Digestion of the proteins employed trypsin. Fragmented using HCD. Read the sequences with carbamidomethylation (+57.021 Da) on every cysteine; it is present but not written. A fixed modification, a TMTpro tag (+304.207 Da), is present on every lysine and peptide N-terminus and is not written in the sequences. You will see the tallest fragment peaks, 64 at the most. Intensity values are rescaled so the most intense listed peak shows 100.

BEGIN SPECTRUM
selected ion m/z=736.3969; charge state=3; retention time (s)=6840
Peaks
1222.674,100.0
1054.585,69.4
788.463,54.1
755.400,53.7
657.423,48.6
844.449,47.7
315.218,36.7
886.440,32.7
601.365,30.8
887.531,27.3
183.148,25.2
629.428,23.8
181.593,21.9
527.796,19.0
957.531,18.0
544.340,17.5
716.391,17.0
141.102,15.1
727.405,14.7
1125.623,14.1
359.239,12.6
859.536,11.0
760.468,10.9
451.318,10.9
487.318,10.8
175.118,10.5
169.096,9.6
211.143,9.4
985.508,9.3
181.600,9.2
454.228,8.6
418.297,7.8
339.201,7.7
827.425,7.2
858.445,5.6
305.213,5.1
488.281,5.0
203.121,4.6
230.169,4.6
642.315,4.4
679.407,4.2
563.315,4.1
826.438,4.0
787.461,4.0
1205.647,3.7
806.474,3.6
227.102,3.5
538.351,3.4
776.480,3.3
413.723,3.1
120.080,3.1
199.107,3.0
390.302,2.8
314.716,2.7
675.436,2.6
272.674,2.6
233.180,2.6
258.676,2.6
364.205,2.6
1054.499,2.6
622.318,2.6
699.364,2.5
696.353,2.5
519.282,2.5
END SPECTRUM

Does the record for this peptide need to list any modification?
Yep: phosphorylation on S2.

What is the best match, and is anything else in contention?
LS(+79.97)GIMVPAPIQDLEALR (prob. 0.99)

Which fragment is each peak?
internal PA-CO 141.10, internal PA 169.10, y1 175.12, internal PI-CO 183.15, internal PI 211.14, intact tag 305.21, internal PIQ 339.20, y3 359.24, a1 390.30, y7-H2O 2+ 413.72, b1 418.30, internal PIQD 454.23, b2-H3PO4 487.32, y4 488.28, y9-NH3 2+ 519.28, y9 2+ 527.80, b3-H3PO4 544.34, y10 2+ 563.32, y5 601.37, internal PAPIQD 622.32, b3 642.32, b4-H3PO4 657.42, internal PIQDLE 696.35, y6-NH3 699.36, y6 716.39, a4 727.41, b4 755.40, b5-H3PO4 788.46, y7-H2O 826.44, y7-NH3 827.43, y7 844.45, a5 858.45, b5 886.44, b6-H3PO4 887.53, y8 957.53, b6 985.51, y9 1054.59, y10 1125.62, y11-NH3 1205.65, y11 1222.67